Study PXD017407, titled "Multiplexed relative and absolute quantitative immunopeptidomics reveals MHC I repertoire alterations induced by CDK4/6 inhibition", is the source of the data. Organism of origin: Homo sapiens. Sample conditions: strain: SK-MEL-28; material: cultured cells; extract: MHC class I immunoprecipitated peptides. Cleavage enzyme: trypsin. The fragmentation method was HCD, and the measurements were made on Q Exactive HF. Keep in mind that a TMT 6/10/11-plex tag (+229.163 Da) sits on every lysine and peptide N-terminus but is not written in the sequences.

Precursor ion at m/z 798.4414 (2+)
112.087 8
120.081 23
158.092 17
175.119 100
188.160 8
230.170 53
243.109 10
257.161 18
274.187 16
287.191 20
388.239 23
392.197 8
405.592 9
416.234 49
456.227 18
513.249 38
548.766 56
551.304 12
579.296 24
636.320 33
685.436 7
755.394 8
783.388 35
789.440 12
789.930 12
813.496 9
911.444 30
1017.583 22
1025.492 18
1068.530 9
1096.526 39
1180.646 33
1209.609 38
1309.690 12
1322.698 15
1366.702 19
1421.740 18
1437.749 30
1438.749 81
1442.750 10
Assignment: GEYGFQNALIVR
Match confidence: 99%
Modified residues: only the fixed ones; Error: +0.8 ppm; Bond coverage: 11 of 11; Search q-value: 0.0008; Observed mass: 1594.868 Da; Residues the ladder does not order: none
Peak identities:
y(1) 175.119
tag ion 230.170
b(2) 416.234
b(8) 1096.526
b(9) 1209.609
b(5) 783.388
b(4) 636.320
y(10) 1180.646
b(6) 911.444
b(3) 579.296
immonium F 120.081
a(2) 388.239
y(9) 1017.583
b(1) 287.191
y(2)-NH3 257.161
b(7) 1025.492
y(1)-NH3 158.092
y(2) 274.187
b(10) 1322.698
precursor-NH3^2 789.930
y(11) 1309.690
a(3) 551.304
precursor-H2O^2 789.440
int QN 243.109
y(7) 813.496
a(8) 1068.530
a(5) 755.394
immonium R-NH3 112.087
y(6) 685.436